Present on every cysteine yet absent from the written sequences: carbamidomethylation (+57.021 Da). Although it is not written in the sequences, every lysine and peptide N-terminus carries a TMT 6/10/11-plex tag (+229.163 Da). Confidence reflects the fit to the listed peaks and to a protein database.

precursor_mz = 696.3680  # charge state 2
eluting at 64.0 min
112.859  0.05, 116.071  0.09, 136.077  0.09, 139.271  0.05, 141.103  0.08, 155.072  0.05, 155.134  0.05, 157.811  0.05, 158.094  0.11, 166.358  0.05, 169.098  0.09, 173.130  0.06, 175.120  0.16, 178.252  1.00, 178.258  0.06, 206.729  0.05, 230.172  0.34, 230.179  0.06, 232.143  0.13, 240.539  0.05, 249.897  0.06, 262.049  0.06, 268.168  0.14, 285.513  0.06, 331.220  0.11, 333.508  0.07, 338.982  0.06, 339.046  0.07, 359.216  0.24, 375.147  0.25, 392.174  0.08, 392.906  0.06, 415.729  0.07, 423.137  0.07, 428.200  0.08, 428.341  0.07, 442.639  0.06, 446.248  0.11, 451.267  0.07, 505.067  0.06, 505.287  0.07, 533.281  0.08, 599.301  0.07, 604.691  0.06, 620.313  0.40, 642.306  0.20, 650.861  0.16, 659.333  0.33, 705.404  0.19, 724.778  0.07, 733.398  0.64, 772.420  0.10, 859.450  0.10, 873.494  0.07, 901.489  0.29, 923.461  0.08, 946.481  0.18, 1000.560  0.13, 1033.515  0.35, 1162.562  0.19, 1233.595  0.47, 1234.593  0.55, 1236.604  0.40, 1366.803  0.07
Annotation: 175.120 -> y1+; 232.143 -> y2+; 392.174 -> y3+; 659.333 -> y6+; 772.420 -> y7+; 859.450 -> y8+; 946.481 -> y9+; 1033.515 -> y10+; 359.216 -> b1+; 446.248 -> b2+; 533.281 -> b3+; 620.313 -> b4+; 733.398 -> b5+; 901.489 -> b7+; 1000.560 -> b8+; 158.094 -> y1-NH3+; 375.147 -> y3-NH3+; 642.306 -> y6-NH3+; 331.220 -> a1+; 505.287 -> a3+; 705.404 -> a5+; 873.494 -> a7+; 141.103 -> int(PA-CO); 169.098 -> int(PA); 268.168 -> int(PAV); 428.200 -> int(PAVC); 230.172 -> intact tag
Rank 1: Q[Deamidated]SSSLPAVCGR
Reliability: 99%
Modifications: deamidation on Q1 | Mass error: +9.8 ppm | Share of listed intensity explained: 52% | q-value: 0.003 | Protein match: Glutamate synthase (NADPH), homotetrameric (Dhaf_3501, B8FQ58) | Organism: Desulfitobacterium hafniense | Residues the ladder does not order: P6-A7

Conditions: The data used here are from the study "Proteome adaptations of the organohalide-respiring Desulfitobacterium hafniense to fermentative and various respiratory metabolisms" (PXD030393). Source species: Desulfitobacterium hafniense DCB-2. Experimental condition: strain: DCB-2; material: cells; extract: OFF-Gel peptide fraction; fraction: 08. Digest: trypsin. Spectra were acquired by HCD fragmentation; the instrument was Orbitrap Fusion Lumos.